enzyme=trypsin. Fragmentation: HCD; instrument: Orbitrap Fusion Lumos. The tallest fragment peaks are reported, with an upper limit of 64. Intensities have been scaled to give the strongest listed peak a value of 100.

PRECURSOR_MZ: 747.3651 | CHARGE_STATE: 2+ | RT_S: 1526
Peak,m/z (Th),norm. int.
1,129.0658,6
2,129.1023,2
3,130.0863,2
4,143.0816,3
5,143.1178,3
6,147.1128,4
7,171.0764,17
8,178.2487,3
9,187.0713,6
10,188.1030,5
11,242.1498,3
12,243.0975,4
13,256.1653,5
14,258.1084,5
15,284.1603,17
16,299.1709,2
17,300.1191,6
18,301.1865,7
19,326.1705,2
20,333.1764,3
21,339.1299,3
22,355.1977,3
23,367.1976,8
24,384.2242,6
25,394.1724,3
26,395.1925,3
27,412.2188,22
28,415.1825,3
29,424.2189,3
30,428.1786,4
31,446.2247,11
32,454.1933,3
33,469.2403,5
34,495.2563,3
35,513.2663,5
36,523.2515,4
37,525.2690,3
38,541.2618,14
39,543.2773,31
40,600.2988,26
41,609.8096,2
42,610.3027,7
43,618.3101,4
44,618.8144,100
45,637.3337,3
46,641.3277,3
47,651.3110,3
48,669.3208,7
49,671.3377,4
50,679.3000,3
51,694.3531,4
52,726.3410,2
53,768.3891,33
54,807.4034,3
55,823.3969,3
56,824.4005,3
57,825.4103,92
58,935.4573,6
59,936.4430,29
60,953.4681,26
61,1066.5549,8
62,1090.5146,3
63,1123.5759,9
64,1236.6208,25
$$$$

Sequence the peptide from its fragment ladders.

Neutral precursor mass: 1492.716 Da, from m/z 747.3651 at charge 2+.

y ladder, starting at 19.018 for water plus a proton, read from the C-terminus:
y1 147.1128: +128.0950 = K
y? 333.1764: +186.0636 = a gap that could be W, or A + D, or E + G
y? 446.2247: +113.0483 = P(+15.99)
y? 543.2773: +97.0526 = P
y? 600.2988: +57.0215 = G
y? 671.3377: +71.0389 = A
y? 768.3891: +97.0514 = P
y? 825.4103: +57.0212 = G
y? 953.4681: +128.0578 = Q
y? 1066.5549: +113.0868 = L/I
y? 1123.5759: +57.0210 = G
y? 1236.6208: +113.0449 = P(+15.99)
Final y -> MH+: 257.10 = a gap that could be A + W, or C(+57.02) + P, or E + Q

b series, read from the N-terminus, beginning at a proton (1.007):
b? 129.0658: +128.0585 = a gap that could be Q, or A + G
b? 258.1084: +129.0426 = E
b? 428.1786: +170.0702 = an unassigned stretch
b? 541.2618: +113.0832 = L/I
b? 669.3208: +128.0590 = Q
b? 726.3410: +57.0202 = G
b? 823.3969: +97.0559 = P

Partial sequence: [gap 128.0585]EP[+15.9949]GLQGPAGPP[+15.9949][gap 186.0636]K. Mass does not tell L from I, so L stands for either.

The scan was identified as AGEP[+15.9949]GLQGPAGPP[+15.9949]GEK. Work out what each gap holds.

AG weighs 128.059, for the gap of 128.0585.
GE weighs 186.064, for the gap of 186.0636.
Peptide mass: 1492.716 Da (calculated).

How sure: 90%
Annotation: b2 at 129.0658; y1-H2O at 129.1023; y1-NH3 at 130.0863; int. P[+15.9949]G-CO at 143.0816; y1 at 147.1128; int. P[+15.9949]G at 171.0764; int. GE at 187.0713; int. LQ at 242.1498; int. EP[+15.9949] at 243.0975; b3 at 258.1084; int. P[+15.9949]GL at 284.1603; int. GLQ at 299.1709; int. GEP[+15.9949] at 300.1191; y3 at 333.1764; int. P[+15.9949]GLQ at 412.2188; b5 at 428.1786; y4 at 446.2247; int. P[+15.9949]GLQG at 469.2403; a6 at 513.2663; b6-H2O at 523.2515; y5-H2O at 525.2690; b6 at 541.2618; y5 at 543.2773; y6 at 600.2988; y13-H2O^2 at 609.8096; y13-NH3^2 at 610.3027; y13^2 at 618.8144; a7 at 641.3277; b7-H2O at 651.3110; b7 at 669.3208; y7 at 671.3377; b8 at 726.3410; y8 at 768.3891; y9-H2O at 807.4034; b9 at 823.3969; y9 at 825.4103; y10-H2O at 935.4573; y10-NH3 at 936.4430; y10 at 953.4681; y11 at 1066.5549; y12 at 1123.5759; y13 at 1236.6208